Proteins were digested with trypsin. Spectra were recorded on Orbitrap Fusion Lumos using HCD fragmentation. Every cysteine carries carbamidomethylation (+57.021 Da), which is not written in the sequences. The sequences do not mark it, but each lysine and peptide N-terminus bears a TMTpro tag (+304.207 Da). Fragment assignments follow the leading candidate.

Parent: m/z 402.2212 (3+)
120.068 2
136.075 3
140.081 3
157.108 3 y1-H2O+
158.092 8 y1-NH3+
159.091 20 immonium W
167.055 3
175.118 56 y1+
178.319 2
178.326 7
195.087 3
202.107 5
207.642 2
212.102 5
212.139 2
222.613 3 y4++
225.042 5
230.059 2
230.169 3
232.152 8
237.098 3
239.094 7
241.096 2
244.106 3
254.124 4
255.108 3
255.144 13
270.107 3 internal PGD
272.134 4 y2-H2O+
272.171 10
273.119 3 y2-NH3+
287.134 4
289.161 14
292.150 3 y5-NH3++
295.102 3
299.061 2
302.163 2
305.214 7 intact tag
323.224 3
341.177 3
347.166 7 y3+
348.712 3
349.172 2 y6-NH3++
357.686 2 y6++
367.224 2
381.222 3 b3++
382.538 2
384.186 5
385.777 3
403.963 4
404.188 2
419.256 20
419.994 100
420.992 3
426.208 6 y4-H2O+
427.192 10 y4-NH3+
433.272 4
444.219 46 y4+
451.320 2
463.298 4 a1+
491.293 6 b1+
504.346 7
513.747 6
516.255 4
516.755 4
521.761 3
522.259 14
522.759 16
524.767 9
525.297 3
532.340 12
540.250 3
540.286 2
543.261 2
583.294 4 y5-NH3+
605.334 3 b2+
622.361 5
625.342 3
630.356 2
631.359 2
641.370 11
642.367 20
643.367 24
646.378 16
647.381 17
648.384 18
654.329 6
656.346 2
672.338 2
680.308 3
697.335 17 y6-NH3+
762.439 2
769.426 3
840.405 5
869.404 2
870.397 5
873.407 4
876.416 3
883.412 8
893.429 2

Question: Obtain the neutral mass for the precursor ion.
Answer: 1203.642 Da; that is (m/z − 1.00728) times 3.

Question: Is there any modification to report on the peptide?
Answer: No reportable modification.

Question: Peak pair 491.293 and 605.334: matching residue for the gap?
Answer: The gap amounts to 114.041; the matching residue is asparagine (N) at residue mass 114.043.

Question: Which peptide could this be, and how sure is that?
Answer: WNRPGDR
Estimated probability: 95%

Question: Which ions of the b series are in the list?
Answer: b1, b2 and b3.

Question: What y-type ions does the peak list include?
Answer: y1, y3, y4 and y6.